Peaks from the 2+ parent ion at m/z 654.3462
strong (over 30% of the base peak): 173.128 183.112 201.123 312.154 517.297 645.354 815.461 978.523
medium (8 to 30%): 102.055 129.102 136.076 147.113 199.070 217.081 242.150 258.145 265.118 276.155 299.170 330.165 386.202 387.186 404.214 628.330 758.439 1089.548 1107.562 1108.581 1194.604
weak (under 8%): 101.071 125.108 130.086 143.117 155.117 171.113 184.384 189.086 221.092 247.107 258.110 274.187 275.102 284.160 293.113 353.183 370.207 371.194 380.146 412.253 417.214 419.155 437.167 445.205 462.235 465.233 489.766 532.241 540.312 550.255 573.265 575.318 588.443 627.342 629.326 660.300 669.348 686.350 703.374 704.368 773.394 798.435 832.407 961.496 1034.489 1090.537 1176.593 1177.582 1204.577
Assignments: 101.071 is imm. Q, 102.055 is imm. E, 129.102 is y1-H2O, 130.086 is y1-NH3, 136.076 is imm. Y, 143.117 is int(GL-CO), 147.113 is y1, 171.113 is int(GL), 173.128 is a2, 183.112 is b2-H2O, 189.086 is int(SE-CO), 199.070 is int(SE-H2O), 201.123 is b2, 217.081 is int(SE), 221.092 is int(YG), 242.150 is int(LQ), 258.110 is int(QE), 258.145 is y2-H2O, 265.118 is int(EY-CO), 275.102 is int(EY-H2O), 276.155 is y2, 293.113 is int(EY), 299.170 is int(GLQ), 312.154 is b3-H2O, 330.165 is b3, 353.183 is int(LQE-H2O), 370.207 is int(QLQ), 371.194 is int(LQE), 380.146 is int(SEY), 386.202 is y3-H2O, 387.186 is y3-NH3, 404.214 is y3, 412.253 is int(GLQL), 437.167 is int(SEYG), 462.235 is int(YGLQ), 489.766 is y8^2, 517.297 is y4, 532.241 is b5-H2O, 550.255 is b5, 627.342 is y5-H2O, 628.330 is y5-NH3, 645.354 is y5, 758.439 is y6, 798.435 is y7-NH3, 815.461 is y7, 961.496 is y8-NH3, 978.523 is y8, 1089.548 is y9-H2O, 1090.537 is y9-NH3, 1107.562 is y9, 1176.593 is y10-H2O, 1194.604 is y10
Candidates:
1. LSEYGLQLQEK, probability 99%
Modified residues: none; Chemical formula: C58H94N14O20; Monoisotopic mass: 1306.6769 Da; Precursor error: +0.7 ppm; Matched intensity: 87%; Bond coverage: 10 of 10; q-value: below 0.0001; Source protein: Small ribosomal subunit protein uS4 (rpsD, A0ABM5LZZ5); Location: 44-54; Species: Bacillus atrophaeus; Stretches of unproven order: none

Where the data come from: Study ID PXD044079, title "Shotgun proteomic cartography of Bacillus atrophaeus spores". organism=Bacillus atrophaeus ATCC 9372. Sample conditions: strain: ATCC 9372; material: spores; extract: SDS-PAGE single band, trypsin digest. The proteins had been digested by trypsin. The experiment used Q Exactive HF as its mass spectrometer.